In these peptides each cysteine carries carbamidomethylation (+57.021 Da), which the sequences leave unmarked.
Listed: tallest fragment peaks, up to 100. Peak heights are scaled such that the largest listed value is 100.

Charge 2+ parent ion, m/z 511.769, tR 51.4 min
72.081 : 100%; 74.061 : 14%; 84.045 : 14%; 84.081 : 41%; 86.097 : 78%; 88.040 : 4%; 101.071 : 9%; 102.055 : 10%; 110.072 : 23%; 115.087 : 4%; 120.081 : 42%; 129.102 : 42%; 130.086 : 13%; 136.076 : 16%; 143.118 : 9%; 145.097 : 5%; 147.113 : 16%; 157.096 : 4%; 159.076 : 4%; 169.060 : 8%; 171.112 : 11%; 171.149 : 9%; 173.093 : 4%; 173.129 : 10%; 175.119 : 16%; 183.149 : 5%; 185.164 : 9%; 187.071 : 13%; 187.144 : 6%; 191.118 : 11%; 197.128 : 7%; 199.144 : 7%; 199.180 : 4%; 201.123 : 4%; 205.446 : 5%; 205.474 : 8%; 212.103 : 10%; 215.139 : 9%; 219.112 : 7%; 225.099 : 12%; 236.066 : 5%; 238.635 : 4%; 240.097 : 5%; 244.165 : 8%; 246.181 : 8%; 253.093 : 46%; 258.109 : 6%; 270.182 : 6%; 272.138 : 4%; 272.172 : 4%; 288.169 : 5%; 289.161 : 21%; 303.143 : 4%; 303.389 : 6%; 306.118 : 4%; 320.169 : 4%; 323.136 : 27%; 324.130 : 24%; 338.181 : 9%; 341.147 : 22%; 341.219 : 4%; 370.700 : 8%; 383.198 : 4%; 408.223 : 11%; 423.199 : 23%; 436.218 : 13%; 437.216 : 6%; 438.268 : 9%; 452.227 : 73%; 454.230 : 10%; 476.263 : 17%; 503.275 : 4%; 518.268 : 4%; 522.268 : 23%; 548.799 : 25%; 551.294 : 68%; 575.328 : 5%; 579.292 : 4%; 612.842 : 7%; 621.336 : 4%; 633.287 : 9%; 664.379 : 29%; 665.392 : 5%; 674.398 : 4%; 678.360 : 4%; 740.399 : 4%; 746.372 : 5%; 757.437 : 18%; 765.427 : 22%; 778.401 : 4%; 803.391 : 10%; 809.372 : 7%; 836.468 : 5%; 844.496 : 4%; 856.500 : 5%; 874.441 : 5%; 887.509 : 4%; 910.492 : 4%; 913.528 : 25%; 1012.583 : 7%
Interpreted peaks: y1 = 175.119 | y3 = 289.161 | y4 = 452.227 | y5 = 551.294 | y6 = 664.379 | y7 = 765.427 | y8 = 836.468 | b2 = 187.071 | b3 = 258.109 | y3-NH3 = 272.138 | b2-H2O = 169.060 | b3-H2O = 240.097 | b4-H2O = 341.147 | b5-H2O = 454.230 | a1 = 102.055 | a2 = 159.076 | imm. V = 72.081 | imm. T = 74.061 | imm. E-H2O = 84.045 | imm. L/I = 86.097 | imm. Y = 136.076
Proposed peptides:
1. EGATLVYGGR, 99%
Modifications: none | Elemental formula: C44H71N13O15 | Intensity explained: 40% | Bonds covered: 7 of 9 | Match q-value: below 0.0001 | Taxon: Homo sapiens | Neutral mass: 1021.523 Da

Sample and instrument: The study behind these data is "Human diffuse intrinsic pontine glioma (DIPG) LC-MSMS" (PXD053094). The sample comes from Homo sapiens. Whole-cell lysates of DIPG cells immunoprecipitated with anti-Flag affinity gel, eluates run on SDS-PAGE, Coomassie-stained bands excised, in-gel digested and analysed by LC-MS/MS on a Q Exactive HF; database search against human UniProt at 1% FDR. Sample conditions: material: anti-Flag immunoprecipitate from whole-cell lysate; extract: Flag affinity pull-down, SDS-PAGE gel bands. For digestion, trypsin was used. MS/MS on Q Exactive HF, fragmentation by HCD.